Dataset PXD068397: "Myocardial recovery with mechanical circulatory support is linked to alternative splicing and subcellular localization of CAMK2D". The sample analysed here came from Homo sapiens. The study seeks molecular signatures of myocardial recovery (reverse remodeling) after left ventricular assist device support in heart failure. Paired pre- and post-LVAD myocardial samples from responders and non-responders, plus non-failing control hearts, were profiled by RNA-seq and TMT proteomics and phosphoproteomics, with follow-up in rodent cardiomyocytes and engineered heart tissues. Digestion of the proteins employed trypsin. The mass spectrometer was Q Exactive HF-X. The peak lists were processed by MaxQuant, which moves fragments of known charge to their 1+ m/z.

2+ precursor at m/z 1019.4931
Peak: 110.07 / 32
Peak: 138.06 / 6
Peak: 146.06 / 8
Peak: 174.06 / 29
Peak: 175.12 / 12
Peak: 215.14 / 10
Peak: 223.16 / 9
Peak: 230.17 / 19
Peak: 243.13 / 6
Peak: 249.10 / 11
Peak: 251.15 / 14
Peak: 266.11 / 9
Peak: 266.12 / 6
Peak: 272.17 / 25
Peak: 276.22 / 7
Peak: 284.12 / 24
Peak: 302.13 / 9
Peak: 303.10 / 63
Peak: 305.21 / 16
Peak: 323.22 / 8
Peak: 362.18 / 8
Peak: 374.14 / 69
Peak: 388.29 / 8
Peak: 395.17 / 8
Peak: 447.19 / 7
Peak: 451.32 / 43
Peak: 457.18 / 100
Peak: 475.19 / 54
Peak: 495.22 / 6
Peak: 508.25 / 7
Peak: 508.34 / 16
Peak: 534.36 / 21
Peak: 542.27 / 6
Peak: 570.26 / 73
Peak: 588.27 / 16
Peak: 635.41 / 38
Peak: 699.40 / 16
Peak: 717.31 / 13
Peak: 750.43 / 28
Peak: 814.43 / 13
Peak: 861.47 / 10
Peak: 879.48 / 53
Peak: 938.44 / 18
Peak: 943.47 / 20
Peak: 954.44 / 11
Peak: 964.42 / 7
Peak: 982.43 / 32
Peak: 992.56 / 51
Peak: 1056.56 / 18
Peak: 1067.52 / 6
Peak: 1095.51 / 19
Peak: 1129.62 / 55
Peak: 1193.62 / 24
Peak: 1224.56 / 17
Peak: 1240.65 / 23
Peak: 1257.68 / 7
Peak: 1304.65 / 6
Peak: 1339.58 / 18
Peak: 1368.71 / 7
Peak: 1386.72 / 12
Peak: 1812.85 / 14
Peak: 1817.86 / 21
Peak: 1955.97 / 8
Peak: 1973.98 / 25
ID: (ac)-MEATLEQHLEDTM(ox)K(tmtpro)
Confidence in the match: 99%
Other candidates: none
Calculated mass: 2036.9719 Da
Error: -0.1 ppm
Share of listed intensity explained: 81%
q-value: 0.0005
Protein: Ragulator complex protein LAMTOR5 (LAMTOR5, O43504)
Protein positions: 1-14
Protein's organism: Homo sapiens
Precursor neutral mass: 2036.972 Da
Peak assignments: 451.32 -> y1, 699.40 -> y3, 814.43 -> y4, 943.47 -> y5, 1056.56 -> y6, 1193.62 -> y7, 174.06 -> b1, 303.10 -> b2, 374.14 -> b3, 475.19 -> b4, 588.27 -> b5, 717.31 -> b6, 982.43 -> b8, 1095.51 -> b9, 1224.56 -> b10, 1339.58 -> b11, 534.36 -> y2-CH4SO, 635.41 -> y3-CH4SO, 750.43 -> y4-CH4SO, 879.48 -> y5-CH4SO, 992.56 -> y6-CH4SO, 1129.62 -> y7-CH4SO, 1257.68 -> y8-CH4SO, 1304.65 -> y8-NH3, 1386.72 -> y9-CH4SO, 457.18 -> b4-H2O, 570.26 -> b5-H2O, 964.42 -> b8-H2O, 146.06 -> a1, 447.19 -> a4, 954.44 -> a8, 1067.52 -> a9, 215.14 -> TL internal, 223.16 -> HL-CO internal, 243.13 -> LE internal, 251.15 -> HL internal, 266.12 -> QH internal, 284.12 -> EAT-H2O internal, 302.13 -> EAT internal, 395.17 -> EQH internal, 495.22 -> HLED internal, 508.25 -> LEQH internal, 110.07 -> immonium H, 305.21 -> tag ion